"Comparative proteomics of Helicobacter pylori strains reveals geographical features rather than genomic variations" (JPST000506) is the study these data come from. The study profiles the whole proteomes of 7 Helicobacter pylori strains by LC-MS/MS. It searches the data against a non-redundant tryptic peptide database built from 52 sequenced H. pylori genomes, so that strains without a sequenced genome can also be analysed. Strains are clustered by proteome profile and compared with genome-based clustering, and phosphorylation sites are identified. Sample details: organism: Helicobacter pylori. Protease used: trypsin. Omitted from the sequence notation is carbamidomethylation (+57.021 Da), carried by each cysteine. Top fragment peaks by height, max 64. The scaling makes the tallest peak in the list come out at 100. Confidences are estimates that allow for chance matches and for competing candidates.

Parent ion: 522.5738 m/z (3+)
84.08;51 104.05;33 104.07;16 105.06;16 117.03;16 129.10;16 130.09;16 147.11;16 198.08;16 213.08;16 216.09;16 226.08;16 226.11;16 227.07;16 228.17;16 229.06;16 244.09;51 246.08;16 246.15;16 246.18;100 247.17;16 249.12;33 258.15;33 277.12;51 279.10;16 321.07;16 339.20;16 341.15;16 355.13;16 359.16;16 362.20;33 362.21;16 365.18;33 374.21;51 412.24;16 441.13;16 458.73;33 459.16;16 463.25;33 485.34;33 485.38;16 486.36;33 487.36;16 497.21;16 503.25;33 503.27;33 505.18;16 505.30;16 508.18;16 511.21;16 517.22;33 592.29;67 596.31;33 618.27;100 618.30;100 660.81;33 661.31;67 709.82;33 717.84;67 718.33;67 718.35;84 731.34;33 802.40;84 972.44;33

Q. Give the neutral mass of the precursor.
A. 1564.700 Da, obtained as 3 × (m/z − 1.00728).

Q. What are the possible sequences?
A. MNEENDKLETSQK 99%

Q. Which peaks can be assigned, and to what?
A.
718.35 y12++ 13C
592.29 y5+
717.84 y12++
104.05 a1+
258.15 y2-NH3+
362.20 y3+
463.25 y4+
596.31 y10++
660.81 y11++
129.10 y1-H2O+
130.09 y1-NH3+
147.11 y1+
229.06 b2-NH3+
246.08 b2+

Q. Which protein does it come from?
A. Cag pathogenicity island protein (HP0527, Q75XH1, Helicobacter pylori), residues 1 to 13; it is shared, with other genes numbering 4.

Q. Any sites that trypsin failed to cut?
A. 1 found, after K7.

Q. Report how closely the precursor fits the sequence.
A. m/z (calc) = 522.5752; error = -2.8 ppm.

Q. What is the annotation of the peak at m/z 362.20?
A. m/z 362.20 is labelled y3+, which refers to the last 3 residues (SQK), charge 1+.